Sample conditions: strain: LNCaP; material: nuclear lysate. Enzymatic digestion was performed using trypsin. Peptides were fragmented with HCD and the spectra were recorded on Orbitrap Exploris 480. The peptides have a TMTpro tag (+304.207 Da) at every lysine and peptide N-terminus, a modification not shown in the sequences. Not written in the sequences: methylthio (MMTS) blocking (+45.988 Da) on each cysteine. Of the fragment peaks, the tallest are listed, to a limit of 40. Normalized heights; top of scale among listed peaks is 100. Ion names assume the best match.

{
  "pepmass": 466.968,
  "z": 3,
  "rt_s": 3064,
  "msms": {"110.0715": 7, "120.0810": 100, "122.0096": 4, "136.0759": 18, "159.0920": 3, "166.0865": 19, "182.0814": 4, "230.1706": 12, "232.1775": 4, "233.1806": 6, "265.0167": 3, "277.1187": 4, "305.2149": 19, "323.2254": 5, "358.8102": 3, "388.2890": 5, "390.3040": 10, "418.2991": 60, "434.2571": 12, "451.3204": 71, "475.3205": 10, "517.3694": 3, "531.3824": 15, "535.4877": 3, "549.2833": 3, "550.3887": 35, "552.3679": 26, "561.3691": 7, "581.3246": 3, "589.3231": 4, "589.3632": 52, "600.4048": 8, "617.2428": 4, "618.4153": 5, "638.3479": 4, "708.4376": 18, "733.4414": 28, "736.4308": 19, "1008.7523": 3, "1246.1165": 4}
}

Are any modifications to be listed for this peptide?
No, there is none to report.

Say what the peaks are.
y1: 451.3204
y2: 550.3887
b1: 418.2991
b2: 475.3205
b3: 589.3632
b4: 736.4308
a1: 390.3040
a3: 561.3691
a4: 708.4376
immonium F: 120.0810
tag ion: 305.2149

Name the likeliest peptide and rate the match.
1. IGNFIVK - 98%